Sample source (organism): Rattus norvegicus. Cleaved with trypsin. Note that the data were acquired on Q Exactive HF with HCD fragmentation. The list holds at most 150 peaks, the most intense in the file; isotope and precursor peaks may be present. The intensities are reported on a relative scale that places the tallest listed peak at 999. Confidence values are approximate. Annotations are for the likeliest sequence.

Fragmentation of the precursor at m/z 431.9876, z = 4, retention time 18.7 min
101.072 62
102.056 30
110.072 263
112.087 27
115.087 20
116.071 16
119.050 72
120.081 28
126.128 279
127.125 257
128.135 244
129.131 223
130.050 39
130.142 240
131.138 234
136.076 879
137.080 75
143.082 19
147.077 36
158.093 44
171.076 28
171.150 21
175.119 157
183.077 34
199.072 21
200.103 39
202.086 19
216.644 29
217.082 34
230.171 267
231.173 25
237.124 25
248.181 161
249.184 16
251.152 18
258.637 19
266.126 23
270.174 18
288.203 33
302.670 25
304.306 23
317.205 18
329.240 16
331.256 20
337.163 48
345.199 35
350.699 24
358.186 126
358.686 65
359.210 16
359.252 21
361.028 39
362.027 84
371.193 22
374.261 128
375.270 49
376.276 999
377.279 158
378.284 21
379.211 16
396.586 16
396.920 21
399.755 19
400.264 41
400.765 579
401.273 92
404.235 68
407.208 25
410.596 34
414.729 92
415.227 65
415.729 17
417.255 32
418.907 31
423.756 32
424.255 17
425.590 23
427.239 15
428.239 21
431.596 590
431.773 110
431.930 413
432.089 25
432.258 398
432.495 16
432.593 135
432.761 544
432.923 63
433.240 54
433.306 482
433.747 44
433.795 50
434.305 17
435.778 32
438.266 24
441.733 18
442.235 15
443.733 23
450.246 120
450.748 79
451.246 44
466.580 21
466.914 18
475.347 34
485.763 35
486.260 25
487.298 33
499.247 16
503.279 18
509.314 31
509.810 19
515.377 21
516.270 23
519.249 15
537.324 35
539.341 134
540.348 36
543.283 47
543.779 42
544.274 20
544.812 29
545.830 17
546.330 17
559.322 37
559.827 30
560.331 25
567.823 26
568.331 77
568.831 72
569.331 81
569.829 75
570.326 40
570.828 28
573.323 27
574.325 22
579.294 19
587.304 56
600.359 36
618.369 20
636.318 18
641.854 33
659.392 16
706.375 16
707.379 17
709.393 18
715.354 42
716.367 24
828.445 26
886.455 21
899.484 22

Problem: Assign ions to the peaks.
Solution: 101.07 immonium Q | 110.07 immonium H | 115.09 int AA-CO | 126.13 reporter ion | 127.13 reporter ion | 128.14 reporter ion | 129.13 reporter ion | 130.14 reporter ion | 131.14 reporter ion | 136.08 immonium Y | 137.08 immonium Y 13C | 143.08 int AA | 183.08 b2-NH3 | 199.07 int DT-H2O | 200.10 b2 | 217.08 int DT | 230.17 intact tag | 231.17 intact tag 13C | 251.15 int HL | 266.13 int QH | 270.17 y2(2+) | 337.16 b3 | 358.19 b6(2+) | 358.69 b6(2+) 13C | 359.25 y1-NH3 | 371.19 int LAAD | 376.28 y1 | 377.28 y1 13C | 378.28 y1 13C2 | 379.21 int QHL | 414.73 b7(2+) | 415.23 b7(2+) 13C | 415.73 b7(2+) 13C2 | 441.73 b8-NH3(2+) | 442.24 b8-NH3(2+) 13C | 450.25 b4 | 451.25 b4 13C | 485.76 b9(2+) | 486.26 b9(2+) 13C | 516.27 int QHLH | 539.34 y2 | 540.35 y2 13C | 543.28 b10(2+) | 543.78 b10(2+) 13C | 587.30 b5 | 715.35 b6 | 828.45 b7 | 899.48 b8

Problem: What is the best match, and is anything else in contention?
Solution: AQHLHQLAADTYK(tmt)
Confidence: confident

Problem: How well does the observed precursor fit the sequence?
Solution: Theoretical m/z = 431.9875, thus error = +0.3 ppm.

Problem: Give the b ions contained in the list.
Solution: b2, b3, b4, b5, b6, b7, b8, b9 and b10.